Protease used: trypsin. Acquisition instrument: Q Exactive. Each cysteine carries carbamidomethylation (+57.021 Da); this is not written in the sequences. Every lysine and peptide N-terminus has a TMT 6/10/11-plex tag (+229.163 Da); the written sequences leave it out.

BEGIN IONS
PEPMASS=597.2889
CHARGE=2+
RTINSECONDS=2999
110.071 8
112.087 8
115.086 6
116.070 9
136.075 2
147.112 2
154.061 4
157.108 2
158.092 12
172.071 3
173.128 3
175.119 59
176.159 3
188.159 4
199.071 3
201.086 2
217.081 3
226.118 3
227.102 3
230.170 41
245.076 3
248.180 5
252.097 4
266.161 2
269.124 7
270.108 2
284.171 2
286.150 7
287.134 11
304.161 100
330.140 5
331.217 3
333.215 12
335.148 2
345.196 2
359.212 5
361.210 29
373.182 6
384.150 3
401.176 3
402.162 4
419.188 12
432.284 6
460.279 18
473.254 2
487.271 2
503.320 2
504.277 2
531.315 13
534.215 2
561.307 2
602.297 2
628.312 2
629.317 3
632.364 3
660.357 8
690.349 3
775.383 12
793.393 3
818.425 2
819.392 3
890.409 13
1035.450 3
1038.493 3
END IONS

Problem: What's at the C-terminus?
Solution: Arginine (R).

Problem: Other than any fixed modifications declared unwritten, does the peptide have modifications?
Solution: Yes, the following: deamidation on N6.

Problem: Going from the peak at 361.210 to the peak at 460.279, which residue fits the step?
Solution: The spacing of 99.069 matches valine (V), whose residue mass is 99.068.

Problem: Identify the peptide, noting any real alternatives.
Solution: MVAEDN(deam)ER, 99%

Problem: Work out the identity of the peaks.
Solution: 112.087: R-17 immonium, 157.108: y(1)-18, 158.092: y(1)-17, 175.119: y(1), 201.086: internal AE, 217.081: internal ED-28, 230.170: intact tag, 245.076: internal ED, 286.150: y(2)-18, 287.134: y(2)-17, 304.161: y(2), 333.215: a(1), 361.210: b(1), 401.176: y(3)-18, 402.162: y(3)-17, 419.188: y(3), 432.284: a(2), 460.279: b(2), 503.320: a(3), 531.315: b(3), 534.215: y(4), 632.364: a(4), 660.357: b(4), 775.383: b(5), 890.409: b(6)

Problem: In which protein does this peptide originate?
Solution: Dystonin (DST, Q03001), residues 5801 to 5808.